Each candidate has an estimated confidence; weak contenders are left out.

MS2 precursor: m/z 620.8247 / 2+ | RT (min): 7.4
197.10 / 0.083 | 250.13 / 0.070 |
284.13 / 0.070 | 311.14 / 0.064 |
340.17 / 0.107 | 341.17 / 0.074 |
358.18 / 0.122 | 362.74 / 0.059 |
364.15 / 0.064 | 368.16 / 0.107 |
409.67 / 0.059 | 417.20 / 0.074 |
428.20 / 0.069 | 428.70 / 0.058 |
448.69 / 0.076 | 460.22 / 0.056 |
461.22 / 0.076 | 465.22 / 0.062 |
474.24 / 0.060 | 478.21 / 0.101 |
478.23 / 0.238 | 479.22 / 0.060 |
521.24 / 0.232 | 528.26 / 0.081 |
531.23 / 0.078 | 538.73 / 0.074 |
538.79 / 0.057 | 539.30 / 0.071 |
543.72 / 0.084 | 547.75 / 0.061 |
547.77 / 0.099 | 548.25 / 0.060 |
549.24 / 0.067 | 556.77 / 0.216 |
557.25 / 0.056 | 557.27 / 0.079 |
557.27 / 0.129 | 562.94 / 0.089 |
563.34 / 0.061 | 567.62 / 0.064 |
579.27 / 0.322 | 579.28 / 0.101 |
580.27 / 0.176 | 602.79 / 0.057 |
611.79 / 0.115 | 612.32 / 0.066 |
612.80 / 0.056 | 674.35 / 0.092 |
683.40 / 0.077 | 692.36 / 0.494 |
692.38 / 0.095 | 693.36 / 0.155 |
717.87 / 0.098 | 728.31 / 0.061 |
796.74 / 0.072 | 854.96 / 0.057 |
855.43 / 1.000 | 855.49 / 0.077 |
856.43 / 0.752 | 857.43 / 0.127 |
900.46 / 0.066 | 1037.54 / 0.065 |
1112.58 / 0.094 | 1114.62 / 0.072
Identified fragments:
  284.13 y2 +HK
  341.17 y3 +G
  478.23 y4 +H
  579.27 y5 +T
  692.36 y6 +I
  855.43 y7 +Y
  428.20 y7^2
  528.26 y9^2 +SI
  1112.58 y10 +G
  556.77 y10^2
  549.24 b6
  900.46 b9 +ITH
  460.22 y4-H2O
  461.22 y4-NH3
  674.35 y6-H2O
  1037.54 y9-H2O
  368.16 b5-H2O
  531.23 b6-H2O
  358.18 a5
  521.24 a6
  547.77 b11^2 or y10-H2O^2
  611.79 p-H2O^2
  479.22 y4 13C
Best hit: GAGSIYITHGHK
Match probability: 0.99
Next best: none
Mods: none
Monoisotopic mass: 1239.6360 Da
Mass error: -0.9 ppm
Bond coverage: 8 of 11
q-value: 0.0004
Source protein: 60S large subunit ribosomal protein uL2 (A0A7L5NWP8)
Location: 11-22
Residues whose order the peaks leave open: G1-A2, S4-I5, H11-K12

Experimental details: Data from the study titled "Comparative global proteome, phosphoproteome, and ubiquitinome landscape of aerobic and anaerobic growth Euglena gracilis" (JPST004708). Sample: Euglena gracilis. The sample: strain: NIES-48; material: cells; treatment: aerobic; medium: nitrogen-free modified Cramer-Myers medium pH 3.5; extract: K-epsilon-GG ubiquitin remnant peptide enrichment; method: timsTOF HT, 60 min gradient, DDA. The digestion used trypsin. The fragment scans are low resolution (about ±0.5 m/z).